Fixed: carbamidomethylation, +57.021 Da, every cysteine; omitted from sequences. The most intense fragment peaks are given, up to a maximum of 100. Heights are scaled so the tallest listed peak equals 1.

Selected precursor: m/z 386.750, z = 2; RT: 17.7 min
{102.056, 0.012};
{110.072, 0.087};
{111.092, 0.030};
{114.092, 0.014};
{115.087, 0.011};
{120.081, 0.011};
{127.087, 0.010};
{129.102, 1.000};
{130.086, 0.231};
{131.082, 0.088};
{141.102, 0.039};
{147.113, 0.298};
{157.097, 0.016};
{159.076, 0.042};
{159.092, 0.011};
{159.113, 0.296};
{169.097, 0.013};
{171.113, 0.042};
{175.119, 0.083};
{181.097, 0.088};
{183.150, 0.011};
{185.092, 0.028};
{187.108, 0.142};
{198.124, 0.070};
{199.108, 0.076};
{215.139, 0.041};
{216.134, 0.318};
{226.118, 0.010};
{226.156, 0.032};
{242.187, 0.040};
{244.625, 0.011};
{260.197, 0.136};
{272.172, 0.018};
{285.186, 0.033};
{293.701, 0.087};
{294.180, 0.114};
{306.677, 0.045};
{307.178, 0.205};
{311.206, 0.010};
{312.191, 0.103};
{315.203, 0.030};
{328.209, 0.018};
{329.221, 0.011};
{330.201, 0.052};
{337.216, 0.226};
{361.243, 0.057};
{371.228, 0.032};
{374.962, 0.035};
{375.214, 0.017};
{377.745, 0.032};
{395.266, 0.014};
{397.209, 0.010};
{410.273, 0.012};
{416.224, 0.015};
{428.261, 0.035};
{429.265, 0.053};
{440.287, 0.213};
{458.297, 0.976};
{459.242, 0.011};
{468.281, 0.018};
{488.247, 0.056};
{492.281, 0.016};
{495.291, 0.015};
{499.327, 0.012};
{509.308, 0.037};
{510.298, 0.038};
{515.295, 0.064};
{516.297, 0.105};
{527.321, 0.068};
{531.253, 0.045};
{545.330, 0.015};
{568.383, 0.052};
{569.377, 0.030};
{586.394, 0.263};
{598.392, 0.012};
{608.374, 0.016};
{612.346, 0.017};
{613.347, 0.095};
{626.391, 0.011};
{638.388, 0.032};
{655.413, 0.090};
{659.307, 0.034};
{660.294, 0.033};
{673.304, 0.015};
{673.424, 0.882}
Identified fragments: y1 +K (147.113), b2 +KP (226.156), b4 +TI (440.287), b5 +S (527.321), b6 +V (626.391), y1-H2O (129.102), y1-NH3 (130.086), y3-H2O (315.203), y4-NH3 (429.265), y4-NH3 2+ (215.139), b5-H2O (509.308), b5-NH3 (510.298), b6-H2O (608.374), a5 (499.327), a6 (598.392), parent-H2O 2+ (377.745)
Candidates:
- KPTISVK (confidence 60%)
Measured neutral mass: 771.485 Da

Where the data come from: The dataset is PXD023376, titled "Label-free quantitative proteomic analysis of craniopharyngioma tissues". The biological material was derived from Homo sapiens. Conditions of this sample: material: tumor tissue; clinical group: adamantinomatous craniopharyngioma. Proteins were digested with trypsin. Instrument and fragmentation method: Q Exactive Plus, HCD.